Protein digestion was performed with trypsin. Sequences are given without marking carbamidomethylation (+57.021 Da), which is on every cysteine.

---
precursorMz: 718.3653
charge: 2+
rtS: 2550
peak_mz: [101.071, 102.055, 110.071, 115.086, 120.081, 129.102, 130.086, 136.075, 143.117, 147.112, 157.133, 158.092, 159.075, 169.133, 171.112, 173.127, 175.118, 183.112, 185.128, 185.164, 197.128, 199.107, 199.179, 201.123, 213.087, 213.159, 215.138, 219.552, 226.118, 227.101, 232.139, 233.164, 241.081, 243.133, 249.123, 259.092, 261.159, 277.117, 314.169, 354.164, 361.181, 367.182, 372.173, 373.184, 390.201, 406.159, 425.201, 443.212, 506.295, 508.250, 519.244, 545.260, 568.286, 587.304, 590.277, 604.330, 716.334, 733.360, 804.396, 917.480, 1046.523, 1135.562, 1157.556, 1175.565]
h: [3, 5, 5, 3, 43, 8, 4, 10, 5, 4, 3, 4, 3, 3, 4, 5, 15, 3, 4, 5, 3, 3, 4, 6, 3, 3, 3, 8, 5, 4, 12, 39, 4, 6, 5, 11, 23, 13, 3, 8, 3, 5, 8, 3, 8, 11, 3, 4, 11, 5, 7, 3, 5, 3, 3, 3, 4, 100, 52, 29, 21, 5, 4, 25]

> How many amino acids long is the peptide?
Its length is 12 residues.

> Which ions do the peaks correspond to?
101.071 → immonium Q
102.055 → immonium E
120.081 → immonium F
157.133 → int LA-CO
158.092 → y1-NH3
175.118 → y1
185.128 → int LA
215.138 → int EL-CO
226.118 → int PQ
232.139 → y2
233.164 → a2
241.081 → int EE-H2O
243.133 → int EL
249.123 → int FE-CO
259.092 → int EE
261.159 → b2
277.117 → int FE
314.169 → int ELA
354.164 → int EEL-H2O
361.181 → y3
367.182 → y6^2
372.173 → int EEL
373.184 → int PQF
390.201 → b3
406.159 → int FEE
443.212 → int EELA
508.250 → y4
519.244 → b4
716.334 → y6-NH3
733.360 → y6
804.396 → y7
917.480 → y8
1046.523 → y9
1157.556 → y10-H2O
1175.565 → y10

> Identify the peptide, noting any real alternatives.
LFEELAPQFEGR (confidence 99%)

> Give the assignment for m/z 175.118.
mz=175.118; ion=y1; description=the last residue (R), charge 1+

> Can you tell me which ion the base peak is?
For m/z 733.360, the assignment is y6: the last 6 residues (PQFEGR), charge 1+.

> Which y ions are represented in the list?
y1, y2, y3, y4, y6, y7, y8, y9 and y10.

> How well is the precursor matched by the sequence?
A theoretical m/z of 718.3644 puts the error at +1.2 ppm.